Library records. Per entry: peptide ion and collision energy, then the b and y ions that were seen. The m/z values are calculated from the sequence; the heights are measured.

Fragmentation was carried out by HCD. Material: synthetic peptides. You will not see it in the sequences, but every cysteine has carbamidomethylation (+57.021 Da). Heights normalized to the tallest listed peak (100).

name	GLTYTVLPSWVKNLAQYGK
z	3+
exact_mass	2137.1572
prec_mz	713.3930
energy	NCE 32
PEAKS
1. 147.113 (5) <y1>
2. 171.113 (25) <b2>
3. 204.134 (16) <y2>
4. 272.160 (26) <b3>
5. 367.198 (21) <y3>
6. 435.224 (1) <b4>
7. 461.261 (4) <y8(2+)>
8. 495.256 (7) <y4>
9. 536.271 (1) <b5>
10. 566.293 (12) <y5>
11. 603.835 (7) <y10(2+)>
12. 635.340 (1) <b6>
13. 647.351 (8) <y11(2+)>
14. 679.377 (7) <y6>
15. 695.878 (100) <y12(2+)>
16. 730.401 (7) <b13(2+)>
17. 752.420 (46) <y13(2+)>
18. 793.420 (21) <y7>
19. 801.954 (15) <y14(2+)>
20. 852.478 (36) <y15(2+)>
21. 921.515 (25) <y8>
22. 934.009 (8) <y16(2+)>
23. 984.533 (4) <y17(2+)>
24. 1020.584 (12) <y9>
25. 1206.663 (4) <y10>
26. 1293.695 (6) <y11>
27. 1390.748 (45) <y12>
28. 1503.832 (3) <y13>
29. 1602.900 (1) <y14>

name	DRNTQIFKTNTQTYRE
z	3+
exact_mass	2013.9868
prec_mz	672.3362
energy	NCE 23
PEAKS
1. 148.060 (16) <y1>
2. 272.135 (7) <b2>
3. 304.162 (12) <y2>
4. 308.146 (14) <b5(2+)>
5. 364.688 (12) <b6(2+)>
6. 438.222 (13) <b7(2+)>
7. 467.225 (15) <y3>
8. 487.226 (5) <b4>
9. 502.270 (14) <b8(2+)>
10. 506.738 (29) <y8(2+)>
11. 552.793 (83) <b9(2+)>
12. 568.273 (41) <y4>
13. 570.786 (45) <y9(2+)>
14. 609.815 (50) <b10(2+)>
15. 615.284 (47) <b5>
16. 644.320 (53) <y10(2+)>
17. 660.339 (30) <b11(2+)>
18. 696.331 (46) <y5>
19. 700.862 (12) <y11(2+)>
20. 724.368 (22) <b12(2+)>
21. 728.369 (97) <b6>
22. 774.892 (9) <b13(2+)>
23. 797.379 (42) <y6>
24. 856.424 (5) <b14(2+)>
25. 872.437 (11) <y14(2+)>
26. 875.437 (96) <b7>
27. 911.422 (53) <y7>
28. 1003.532 (30) <b8>
29. 1012.469 (100) <y8>
30. 1140.564 (14) <y9>
31. 1287.633 (7) <y10>

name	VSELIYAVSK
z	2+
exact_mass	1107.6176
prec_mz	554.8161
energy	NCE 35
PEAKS
1. 147.113 (45) <y1>
2. 187.108 (100) <b2>
3. 234.145 (42) <y2>
4. 284.160 (5) <y5(2+)>
5. 316.150 (20) <b3>
6. 333.213 (21) <y3>
7. 404.250 (34) <y4>
8. 429.234 (12) <b4>
9. 567.314 (73) <y5>
10. 680.398 (51) <y6>
11. 793.482 (34) <y7>
12. 922.524 (29) <y8>
13. 1009.556 (34) <y9>

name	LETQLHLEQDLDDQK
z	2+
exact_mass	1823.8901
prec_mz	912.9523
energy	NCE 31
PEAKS
1. 147.113 (83) <y1>
2. 243.134 (78) <b2>
3. 275.171 (81) <y2>
4. 344.182 (10) <b3>
5. 390.198 (50) <y3>
6. 472.240 (30) <b4>
7. 505.225 (30) <y4>
8. 585.324 (13) <b5>
9. 618.309 (35) <y5>
10. 620.794 (38) <y10(2+)>
11. 677.336 (16) <y11(2+)>
12. 722.383 (69) <b6>
13. 733.336 (38) <y6>
14. 791.889 (71) <y13(2+)>
15. 835.467 (53) <b7>
16. 856.410 (40) <y14(2+)>
17. 964.510 (46) <b8>
18. 990.437 (77) <y8>
19. 1092.568 (10) <b9>
20. 1103.521 (61) <y9>
21. 1207.595 (44) <b10>
22. 1240.580 (100) <y10>
23. 1320.679 (15) <b11>
24. 1550.733 (28) <b13>

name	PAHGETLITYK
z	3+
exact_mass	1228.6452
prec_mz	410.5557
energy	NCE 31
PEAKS
1. 147.113 (52) <y1>
2. 153.582 (7) <b3(2+)>
3. 169.097 (3) <b2>
4. 182.092 (2) <b4(2+)>
5. 246.614 (23) <b5(2+)>
6. 262.658 (6) <y4(2+)>
7. 297.138 (24) <b6(2+)>
8. 306.156 (13) <b3>
9. 310.176 (62) <y2>
10. 319.200 (1) <y5(2+)>
11. 353.680 (3) <b7(2+)>
12. 363.178 (8) <b4>
13. 411.224 (100) <y3>
14. 460.745 (2) <b9(2+)>
15. 492.220 (25) <b5>
16. 524.308 (70) <y4>
17. 531.285 (2) <y9(2+)>
18. 566.803 (3) <y10(2+)>
19. 593.268 (53) <b6>
20. 637.392 (17) <y5>
21. 706.352 (33) <b7>
22. 738.440 (7) <y6>
23. 819.436 (2) <b8>
24. 924.504 (2) <y8>

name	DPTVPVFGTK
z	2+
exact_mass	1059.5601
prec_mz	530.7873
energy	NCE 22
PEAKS
1. 147.113 (1) <y1>
2. 213.087 (7) <b2>
3. 305.182 (1) <y3>
4. 314.135 (14) <b3>
5. 324.689 (9) <y6(2+)>
6. 374.224 (1) <y7(2+)>
7. 413.203 (14) <b4>
8. 424.747 (1) <y8(2+)>
9. 452.250 (2) <y4>
10. 473.274 (10) <y9(2+)>
11. 551.319 (1) <y5>
12. 609.324 (1) <b6>
13. 648.372 (100) <y6>
14. 747.440 (11) <y7>
15. 756.393 (1) <b7>
16. 848.488 (15) <y8>
17. 914.462 (1) <b9>